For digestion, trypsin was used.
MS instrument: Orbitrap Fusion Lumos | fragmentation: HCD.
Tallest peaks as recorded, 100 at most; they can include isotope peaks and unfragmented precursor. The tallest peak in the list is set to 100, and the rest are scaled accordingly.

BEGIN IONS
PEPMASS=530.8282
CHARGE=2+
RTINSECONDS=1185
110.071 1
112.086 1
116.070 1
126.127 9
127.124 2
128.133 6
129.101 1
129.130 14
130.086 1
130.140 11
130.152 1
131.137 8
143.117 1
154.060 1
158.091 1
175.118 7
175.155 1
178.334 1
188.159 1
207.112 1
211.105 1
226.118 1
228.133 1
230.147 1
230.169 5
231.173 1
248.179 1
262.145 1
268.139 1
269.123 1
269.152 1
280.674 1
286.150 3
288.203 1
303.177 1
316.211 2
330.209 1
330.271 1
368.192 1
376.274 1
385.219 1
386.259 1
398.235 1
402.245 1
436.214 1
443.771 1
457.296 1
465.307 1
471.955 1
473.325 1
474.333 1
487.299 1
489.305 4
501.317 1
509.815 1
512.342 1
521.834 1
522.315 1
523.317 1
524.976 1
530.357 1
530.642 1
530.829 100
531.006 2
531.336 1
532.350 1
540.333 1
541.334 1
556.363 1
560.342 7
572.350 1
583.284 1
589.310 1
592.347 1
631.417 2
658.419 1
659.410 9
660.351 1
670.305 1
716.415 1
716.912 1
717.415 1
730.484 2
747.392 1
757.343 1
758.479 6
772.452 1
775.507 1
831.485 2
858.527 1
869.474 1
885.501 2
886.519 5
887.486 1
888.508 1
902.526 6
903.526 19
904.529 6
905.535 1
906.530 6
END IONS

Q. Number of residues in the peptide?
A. The peptide has 7 residues.

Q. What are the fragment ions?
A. 175.118: y1, 303.177: y2, 402.245: y3, 501.317: y4, 572.350: y5, 465.307: y6++, 489.305: b2, 560.342: b3, 659.410: b4, 330.209: b4++, 758.479: b5, 443.771: b6++, 158.091: y1-NH3, 286.150: y2-NH3, 385.219: y3-NH3, 631.417: a4, 730.484: a5, 522.315: parent-NH3++, 530.829: parent++, 112.086: Imm-R-NH3, 230.169: intact tag, 126.127: reporter ion, 127.124: reporter ion, 128.133: reporter ion, 129.130: reporter ion, 130.140: reporter ion, 131.137: reporter ion, 231.173: intact tag M+1, 531.336: parent++ M+1

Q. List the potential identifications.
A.
#1 MK(+229.16)AVVQR, high